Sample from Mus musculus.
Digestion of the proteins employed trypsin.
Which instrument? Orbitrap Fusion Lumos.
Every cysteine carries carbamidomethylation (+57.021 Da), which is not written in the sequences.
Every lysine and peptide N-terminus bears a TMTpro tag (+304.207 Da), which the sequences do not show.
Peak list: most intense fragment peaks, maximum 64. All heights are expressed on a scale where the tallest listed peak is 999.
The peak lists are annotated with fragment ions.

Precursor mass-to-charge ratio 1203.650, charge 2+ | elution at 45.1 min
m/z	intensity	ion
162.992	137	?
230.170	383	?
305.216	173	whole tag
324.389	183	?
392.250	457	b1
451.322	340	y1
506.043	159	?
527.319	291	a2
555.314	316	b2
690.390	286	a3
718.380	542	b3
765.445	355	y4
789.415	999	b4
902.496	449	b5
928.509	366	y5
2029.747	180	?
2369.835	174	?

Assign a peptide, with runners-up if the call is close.
SYYAINTVYVYGQEK
Certainty: 0.99
Could also be: none found

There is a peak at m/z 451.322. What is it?
m/z: 451.322 | Ion: y1 | Description: the last residue (K), charge 1+

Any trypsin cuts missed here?
Missed sites: 0.

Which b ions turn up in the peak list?
b1, b2, b3, b4 and b5.